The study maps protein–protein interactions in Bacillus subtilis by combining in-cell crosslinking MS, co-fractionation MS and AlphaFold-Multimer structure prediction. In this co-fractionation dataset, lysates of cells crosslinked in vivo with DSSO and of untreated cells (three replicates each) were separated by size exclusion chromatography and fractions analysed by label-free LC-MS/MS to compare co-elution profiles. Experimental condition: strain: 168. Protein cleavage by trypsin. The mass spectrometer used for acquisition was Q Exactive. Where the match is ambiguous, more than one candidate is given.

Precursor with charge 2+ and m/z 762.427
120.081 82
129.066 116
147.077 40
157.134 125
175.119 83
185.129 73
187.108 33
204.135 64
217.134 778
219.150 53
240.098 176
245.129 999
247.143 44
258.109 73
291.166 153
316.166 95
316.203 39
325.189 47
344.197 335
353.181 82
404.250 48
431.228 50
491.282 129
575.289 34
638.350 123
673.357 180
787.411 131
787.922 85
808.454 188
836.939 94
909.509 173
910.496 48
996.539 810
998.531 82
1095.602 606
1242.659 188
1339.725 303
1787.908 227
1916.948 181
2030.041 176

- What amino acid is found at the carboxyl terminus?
  Lysine, written K.

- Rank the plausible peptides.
  IAPFVSTGLFSLSGK
How sure: high
Could also be: none

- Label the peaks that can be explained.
  120.081	immonium F
157.134	a2
185.129	b2
187.108	y2-17
204.135	y2
217.134	int. PF-28
219.150	int. FV-28
245.129	int. PF
247.143	int. FV
291.166	y3
316.166	int. APF
344.197	int. PFV
404.250	y4
431.228	int. PFVS
491.282	y5
638.350	y6
808.454	y8
909.509	y9
996.539	y10
1095.602	y11
1242.659	y12
1339.725	y13

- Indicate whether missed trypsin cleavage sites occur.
  Missed cleavages: none.

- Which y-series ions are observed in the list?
  y2, y3, y4, y5, y6, y8, y9, y10, y11, y12 and y13.